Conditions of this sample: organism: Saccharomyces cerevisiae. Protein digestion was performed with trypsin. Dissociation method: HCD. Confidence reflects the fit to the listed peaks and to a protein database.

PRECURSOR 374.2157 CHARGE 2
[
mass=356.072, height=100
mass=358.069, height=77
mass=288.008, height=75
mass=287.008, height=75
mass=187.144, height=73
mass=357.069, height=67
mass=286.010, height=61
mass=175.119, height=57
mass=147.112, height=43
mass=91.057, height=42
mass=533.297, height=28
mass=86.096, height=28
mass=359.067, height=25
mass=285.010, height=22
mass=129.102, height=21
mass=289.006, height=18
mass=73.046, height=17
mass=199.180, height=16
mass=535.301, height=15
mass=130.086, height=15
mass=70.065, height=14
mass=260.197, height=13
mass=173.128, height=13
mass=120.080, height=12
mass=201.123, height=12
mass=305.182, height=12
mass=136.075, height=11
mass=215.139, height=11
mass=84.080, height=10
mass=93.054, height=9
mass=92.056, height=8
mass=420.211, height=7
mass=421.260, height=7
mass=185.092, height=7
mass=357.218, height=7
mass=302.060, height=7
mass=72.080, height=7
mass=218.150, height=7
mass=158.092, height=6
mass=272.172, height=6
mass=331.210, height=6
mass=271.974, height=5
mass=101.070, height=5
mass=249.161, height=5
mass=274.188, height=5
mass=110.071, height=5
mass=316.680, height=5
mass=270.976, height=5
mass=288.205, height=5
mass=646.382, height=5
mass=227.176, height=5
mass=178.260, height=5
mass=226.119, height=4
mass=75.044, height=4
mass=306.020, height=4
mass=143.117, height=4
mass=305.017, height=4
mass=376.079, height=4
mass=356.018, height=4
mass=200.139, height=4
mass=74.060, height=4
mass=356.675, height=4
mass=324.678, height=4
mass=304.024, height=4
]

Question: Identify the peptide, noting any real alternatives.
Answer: TLLDSAK
Confidence: very high

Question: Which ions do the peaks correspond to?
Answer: a2 = 187.144, y1 = 147.112, y5 = 533.297, immonium L/I = 86.096, y1-H2O = 129.102, y1-NH3 = 130.086, y2-NH3 = 201.123, y3 = 305.182, b2 = 215.139, immonium K-NH3 = 84.080, y4 = 420.211, y2 = 218.150, y6 = 646.382, y2-H2O = 200.139, a1 = 74.060

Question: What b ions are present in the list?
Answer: b2.

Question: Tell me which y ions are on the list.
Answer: y1, y2, y3, y4, y5 and y6.

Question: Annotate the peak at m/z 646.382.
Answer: Identity of m/z 646.382: y6 - the last 6 residues (LLDSAK), charge 1+.